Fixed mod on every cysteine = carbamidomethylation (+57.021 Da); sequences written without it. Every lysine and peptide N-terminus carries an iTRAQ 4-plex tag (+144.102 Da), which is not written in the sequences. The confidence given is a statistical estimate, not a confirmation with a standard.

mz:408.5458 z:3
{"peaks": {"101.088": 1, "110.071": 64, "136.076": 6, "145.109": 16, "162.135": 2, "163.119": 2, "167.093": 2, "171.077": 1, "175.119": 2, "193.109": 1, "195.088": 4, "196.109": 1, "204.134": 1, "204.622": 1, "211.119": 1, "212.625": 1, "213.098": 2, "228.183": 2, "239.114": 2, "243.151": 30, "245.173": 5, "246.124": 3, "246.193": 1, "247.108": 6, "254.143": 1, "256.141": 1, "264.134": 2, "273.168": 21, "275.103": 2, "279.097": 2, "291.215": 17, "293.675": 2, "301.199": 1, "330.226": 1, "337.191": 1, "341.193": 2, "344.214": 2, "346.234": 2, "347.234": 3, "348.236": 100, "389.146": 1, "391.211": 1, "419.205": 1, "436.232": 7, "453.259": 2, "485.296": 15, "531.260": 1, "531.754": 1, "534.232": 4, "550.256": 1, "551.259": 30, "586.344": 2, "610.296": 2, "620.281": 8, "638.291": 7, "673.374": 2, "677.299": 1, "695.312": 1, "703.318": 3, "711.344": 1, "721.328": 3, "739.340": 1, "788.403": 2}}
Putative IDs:
1) QYDSTHGK 0.99
Backbone bonds with an ion: 7 of 7 | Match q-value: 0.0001 | Specificity: one end was not made by the enzyme | Order taken from the database: none
Peak assignments:
348.24	y2
110.07	immonium H
243.15	y3++
551.26	b3
273.17	b1
291.22	y1
145.11	whole tag
485.30	y3
620.28	b4-H2O
436.23	b2
638.29	b4
136.08	immonium Y
245.17	a1
534.23	b3-NH3
195.09	HG internal
721.33	b5-H2O
610.30	a4
167.09	HG-CO internal
673.37	y5
788.40	y6
293.68	y4++
586.34	y4
279.10	YD internal
239.11	TH internal
330.23	y2-H2O
711.34	a5
419.21	b2-NH3
337.19	y5++
739.34	b5
211.12	TH-CO internal

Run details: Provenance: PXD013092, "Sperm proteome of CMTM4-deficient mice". Species: Mus musculus. Sample details: material: sperm; itraq mix: Cmtm4 knockout and wild type. Digestion was done with trypsin. Spectrometer: Q Exactive.